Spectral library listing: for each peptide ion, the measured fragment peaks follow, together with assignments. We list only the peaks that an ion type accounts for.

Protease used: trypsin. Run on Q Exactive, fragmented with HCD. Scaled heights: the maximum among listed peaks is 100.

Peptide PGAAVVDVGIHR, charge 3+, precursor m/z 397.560
- 86.0971:100 [imm. L/I]
- 88.0399:5 [imm. D]
- 110.0716:16 [imm. H]
- 112.0873:6 [imm. R-NH3]
- 127.0867:63 [a2]
- 155.0812:8 [b2]
- 158.0923:6 [y1-NH3]
- 175.1189:39 [y1]
- 200.1023:4 [int. GAA]
- 226.1185:9 [b3]
- 241.6451:5 [y4 2+]
- 269.1596:3 [a4]
- 272.1243:3 [int. DVG]
- 291.1782:6 [y5 2+]
- 297.1552:16 [b4]
- 299.1721:3 [int. GAAV]
- 312.1787:7 [y2]
- 425.2619:4 [y3]
- 482.2833:29 [y4]
- 495.2958:3 [b6]
- 581.3549:8 [y5]
- 610.3197:11 [b7]
- 696.3804:10 [y6]
- 795.4453:4 [y7]
Confidence: 0.99

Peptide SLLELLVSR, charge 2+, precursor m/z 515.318
- 72.0814:17 [imm. V]
- 84.0448:5 [imm. E-H2O]
- 86.0969:100 [imm. L/I]
- 102.0551:6 [imm. E]
- 173.1282:96 [a2]
- 175.1187:16 [y1]
- 183.1129:1 [b2-H2O]
- 199.1802:4 [int. LL-CO]
- 201.1230:59 [b2]
- 215.1388:14 [int. LE-CO]
- 227.1747:2 [int. LL]
- 243.1334:27 [int. LE]
- 245.1239:2 [y2-NH3]
- 262.1511:8 [y2]
- 296.1962:3 [b3-H2O]
- 314.2067:12 [b3]
- 356.2181:7 [int. LLE]
- 361.2188:22 [y3]
- 415.2574:4 [y7 2+]
- 425.2387:5 [b4-H2O]
- 443.2488:5 [b4]
- 469.3015:1 [int. LLEL]
- 474.3028:31 [y4]
- 556.3307:2 [b5]
- 587.3865:47 [y5]
- 698.4185:1 [y6-H2O]
- 716.4282:50 [y6]
- 829.5120:55 [y7]
Confidence: 0.99

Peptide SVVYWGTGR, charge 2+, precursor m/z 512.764
- 72.0815:70 [imm. V]
- 74.0608:11 [imm. T]
- 112.0870:7 [imm. R-NH3]
- 131.0816:6 [int. GT-CO]
- 136.0757:53 [imm. Y]
- 157.1085:4 [y1-H2O]
- 158.0922:8 [y1-NH3]
- 159.0762:6 [int. GT]
- 159.0914:9 [imm. W]
- 159.1127:100 [a2]
- 169.0969:5 [b2-H2O]
- 175.1188:88 [y1]
- 187.1075:88 [b2]
- 216.0979:4 [int. GTG]
- 232.1402:4 [y2]
- 235.1436:25 [int. VY-CO]
- 263.1384:13 [int. VY]
- 268.1656:4 [b3-H2O]
- 286.1761:33 [b3]
- 370.1799:5 [y6 2+]
- 390.2090:43 [y4]
- 449.2364:4 [b4]
- 576.2885:65 [y5]
- 739.3506:61 [y6]
- 838.4188:42 [y7]
Confidence: 0.99

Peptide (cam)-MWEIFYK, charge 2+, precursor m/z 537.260
- 84.0450:7 [imm. E-H2O]
- 84.0814:9 [imm. K-NH3]
- 86.0970:100 [imm. L/I]
- 102.0554:6 [imm. E]
- 104.0532:7 [imm. M]
- 120.0809:20 [imm. F]
- 129.1022:16 [y1-H2O]
- 130.0862:7 [y1-NH3]
- 136.0756:14 [imm. Y]
- 147.1127:15 [y1]
- 159.0915:9 [imm. W]
- 161.0742:23 [a1]
- 215.1386:3 [int. EI-CO]
- 233.1647:2 [int. IF-CO]
- 243.1331:3 [int. EI]
- 261.1592:2 [int. IF]
- 292.1662:2 [y2-H2O]
- 310.1760:11 [y2]
- 347.1531:11 [a2]
- 375.1468:3 [b2]
- 390.2008:3 [int. EIF]
- 429.2105:3 [int. WEI]
- 457.2441:10 [y3]
- 504.1908:6 [b3]
- 570.3295:8 [y4]
- 617.2745:2 [b4]
- 681.3571:3 [y5-H2O]
- 699.3707:17 [y5]
- 885.4481:14 [y6]
Confidence: 0.85